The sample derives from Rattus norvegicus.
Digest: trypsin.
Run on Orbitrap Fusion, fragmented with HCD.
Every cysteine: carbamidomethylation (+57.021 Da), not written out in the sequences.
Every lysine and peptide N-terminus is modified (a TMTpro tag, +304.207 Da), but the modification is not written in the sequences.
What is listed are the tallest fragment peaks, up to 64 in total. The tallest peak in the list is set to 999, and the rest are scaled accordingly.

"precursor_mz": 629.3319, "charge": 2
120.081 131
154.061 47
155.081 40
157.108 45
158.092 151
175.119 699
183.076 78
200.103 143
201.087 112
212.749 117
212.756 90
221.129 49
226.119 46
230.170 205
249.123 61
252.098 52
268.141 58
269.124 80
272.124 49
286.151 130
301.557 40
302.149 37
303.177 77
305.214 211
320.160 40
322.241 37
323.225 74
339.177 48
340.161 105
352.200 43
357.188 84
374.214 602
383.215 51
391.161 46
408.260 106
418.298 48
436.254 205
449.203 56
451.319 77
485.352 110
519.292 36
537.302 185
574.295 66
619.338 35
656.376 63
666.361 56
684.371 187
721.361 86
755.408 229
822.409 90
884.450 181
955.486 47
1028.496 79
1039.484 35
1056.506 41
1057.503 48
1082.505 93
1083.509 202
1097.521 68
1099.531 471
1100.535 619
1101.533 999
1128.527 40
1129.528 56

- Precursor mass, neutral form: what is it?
  Applying (m/z − 1.00728) × 2 yields 1256.649 Da.

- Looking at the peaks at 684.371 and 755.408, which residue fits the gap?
  A difference of 71.037 is observed; it matches alanine (A), residue mass 71.037.

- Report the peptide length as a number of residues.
  A total of 8 residues.

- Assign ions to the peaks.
  175.119 [y_1]; 374.214 [y_3]; 755.408 [b_4]; 305.214 [intact tag]; 436.254 [b_1]; 684.371 [b_3]; 537.302 [b_2]; 884.450 [b_5]; 158.092 [y_1-NH3]; 200.103 [AQ internal]; 120.081 [immonium F]; 286.151 [y_2-NH3]; 201.087 [AE internal]; 408.260 [a_1]; 822.409 [y_7]; 721.361 [y_6]; 357.188 [y_3-NH3]; 183.076 [AE-H2O internal]; 303.177 [y_2]; 574.295 [y_5]; 656.376 [a_3]; 249.123 [TF internal]; 666.361 [b_3-H2O]; 449.203 [TFAE internal]; 221.129 [TF-CO internal]; 272.124 [AEA internal]; 955.486 [b_6]; 157.108 [y_1-H2O]; 320.160 [TFA internal]; 302.149 [TFA-H2O internal]; 519.292 [b_2-H2O]

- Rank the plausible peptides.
  MTFAEAQR
Probability: 99%

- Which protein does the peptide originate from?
  Hyaluronan and proteoglycan link protein 4 (Hapln4, A0ABK0LGA2), residues 286 to 293.

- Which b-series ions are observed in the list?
  b1, b2, b3, b4, b5 and b6.

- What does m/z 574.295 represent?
  The identity of the m/z 574.295 peak is y_5: the last 5 residues (AEAQR), charge 1+.

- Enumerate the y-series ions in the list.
  y1, y2, y3, y5, y6 and y7.